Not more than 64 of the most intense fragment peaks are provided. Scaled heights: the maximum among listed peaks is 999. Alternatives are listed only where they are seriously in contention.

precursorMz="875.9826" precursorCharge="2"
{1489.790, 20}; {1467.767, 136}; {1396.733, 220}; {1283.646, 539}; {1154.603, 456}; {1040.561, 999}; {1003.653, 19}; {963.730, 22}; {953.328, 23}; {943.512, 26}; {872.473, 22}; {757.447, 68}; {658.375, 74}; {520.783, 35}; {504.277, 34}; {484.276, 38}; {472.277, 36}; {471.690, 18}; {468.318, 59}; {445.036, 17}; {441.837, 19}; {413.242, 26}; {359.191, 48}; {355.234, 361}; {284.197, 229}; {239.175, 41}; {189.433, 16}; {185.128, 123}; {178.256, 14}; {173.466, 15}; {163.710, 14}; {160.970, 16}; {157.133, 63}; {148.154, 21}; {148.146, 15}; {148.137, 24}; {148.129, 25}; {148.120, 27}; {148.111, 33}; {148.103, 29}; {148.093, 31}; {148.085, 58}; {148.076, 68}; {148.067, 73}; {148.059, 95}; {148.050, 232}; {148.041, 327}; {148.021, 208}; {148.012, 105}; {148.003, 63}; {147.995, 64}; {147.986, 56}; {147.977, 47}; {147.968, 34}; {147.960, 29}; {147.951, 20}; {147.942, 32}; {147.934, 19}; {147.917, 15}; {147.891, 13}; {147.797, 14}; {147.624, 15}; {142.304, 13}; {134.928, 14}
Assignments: 359.191 is y3+; 472.277 is y4+; 658.375 is y6+; 757.447 is y7+; 872.473 is y8+; 943.512 is y9+; 1040.561 is y10+; 520.783 is y10++; 1154.603 is y11+; 1283.646 is y12+; 1396.733 is y13+; 1467.767 is y14+; 185.128 is b2+; 284.197 is b3+; 355.234 is b4+; 468.318 is b5+; 157.133 is a2+; 413.242 is int VAIE
Call: AIVAIENPADVSVISSR[+10.0083] [very high]
Calculated monoisotopic mass: 1749.9500 Da
Matched intensity: 62%
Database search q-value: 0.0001
Neutral mass: 1749.951 Da
Order not fixed by the main ion series: A1-I2, S12-V13, S15-R17

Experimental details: Source species: Homo sapiens. Experimental condition: strain: Jurkat T cells with heavy-labelled Raji B cells; material: PD-1-OST affinity-purified complexes from cell lysate; extract: Strep-Tactin affinity purification. Digested with trypsin. The measurements were made on Orbitrap Fusion Lumos. Charge deconvolution was applied to those fragments whose charge was readable.